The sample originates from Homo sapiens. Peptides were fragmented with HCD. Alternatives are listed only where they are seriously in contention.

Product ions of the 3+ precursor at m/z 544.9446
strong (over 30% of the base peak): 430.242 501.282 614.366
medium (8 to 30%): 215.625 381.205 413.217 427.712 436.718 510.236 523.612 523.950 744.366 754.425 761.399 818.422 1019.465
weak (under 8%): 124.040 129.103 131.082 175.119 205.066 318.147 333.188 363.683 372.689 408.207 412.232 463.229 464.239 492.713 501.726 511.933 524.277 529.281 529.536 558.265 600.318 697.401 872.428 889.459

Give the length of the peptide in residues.
The peptide is 17 residues long.

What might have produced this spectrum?
GTNKGASQAGM(+15.99)LAPGTR [99%]

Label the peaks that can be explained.
y1	175.12
y3	333.19
y4	430.24
y4 2+	215.63
y5	501.28
y6	614.37
y7	761.40
y7 2+	381.21
y8	818.42
y9	889.46
b6	529.28
b8	744.37
b8 2+	372.69
b9 2+	408.21
b10	872.43
b10 2+	436.72
b11	1019.47
b11 2+	510.24
y4-H2O	412.23
y4-NH3	413.22
y7-CH4SO	697.40
y8-CH4SO	754.43
b8-H2O 2+	363.68
b10-H2O 2+	427.71
b11-NH3 2+	501.73
b12-NH3 2+	558.27
a2	131.08
precursor-CH4SO 3+	523.61
int(GM(+15.99))	205.07
precursor-CH4SO 3+ isotope	523.95

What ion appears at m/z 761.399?
The peak at m/z 761.399 is the ion y7, which here means the last 7 residues (MLAPGTR), charge 1+.

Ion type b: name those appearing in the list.
b6, b8, b9, b10 and b11.

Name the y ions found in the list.
y1, y3, y4, y5, y6, y7, y8 and y9.